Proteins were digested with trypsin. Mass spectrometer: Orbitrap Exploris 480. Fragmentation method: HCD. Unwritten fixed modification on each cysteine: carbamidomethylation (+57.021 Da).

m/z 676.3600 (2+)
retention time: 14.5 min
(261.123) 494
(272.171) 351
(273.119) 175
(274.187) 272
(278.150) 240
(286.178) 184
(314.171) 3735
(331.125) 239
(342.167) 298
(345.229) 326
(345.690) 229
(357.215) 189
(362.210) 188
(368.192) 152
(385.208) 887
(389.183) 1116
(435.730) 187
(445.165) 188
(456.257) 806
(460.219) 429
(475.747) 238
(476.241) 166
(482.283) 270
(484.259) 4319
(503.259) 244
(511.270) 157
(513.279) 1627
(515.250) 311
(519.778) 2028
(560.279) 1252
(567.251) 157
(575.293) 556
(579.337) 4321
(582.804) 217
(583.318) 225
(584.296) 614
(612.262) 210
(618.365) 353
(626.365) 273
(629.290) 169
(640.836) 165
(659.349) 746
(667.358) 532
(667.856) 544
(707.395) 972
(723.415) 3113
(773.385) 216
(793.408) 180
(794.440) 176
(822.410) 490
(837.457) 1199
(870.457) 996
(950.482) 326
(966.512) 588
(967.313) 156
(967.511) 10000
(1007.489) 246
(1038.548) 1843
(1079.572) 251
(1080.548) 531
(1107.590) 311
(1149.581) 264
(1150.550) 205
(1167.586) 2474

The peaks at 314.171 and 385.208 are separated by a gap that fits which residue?
The separation is 71.037, consistent with alanine (A) at residue mass 71.037.

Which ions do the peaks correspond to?
261.123 = int(PY); 274.187 = y2; 286.178 = a3; 314.171 = b3; 345.690 = y6-NH3++; 357.215 = a4; 385.208 = b4; 389.183 = int(PYQ); 435.730 = y7++; 460.219 = int(APYQ); 475.747 = y8-NH3++; 482.283 = y4; 484.259 = y8++; 511.270 = y9-NH3++; 519.778 = y9++; 575.293 = y10-H2O++; 579.337 = y5; 584.296 = y10++; 640.836 = y11++; 667.358 = precursor-H2O++; 667.856 = precursor-H2O++ 13C; 707.395 = y6; 773.385 = b7; 870.457 = y7; 950.482 = y8-NH3; 967.511 = y8; 1007.489 = b9; 1038.548 = y9; 1149.581 = y10-H2O; 1167.586 = y10

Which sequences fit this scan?
ALEAPYQPHAVR, probability 99%

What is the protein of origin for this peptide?
Aldo/keto reductase (BHS09_19675, A0AAE6G187), residues 313 to 324 (other genes whose proteins hold it: 1).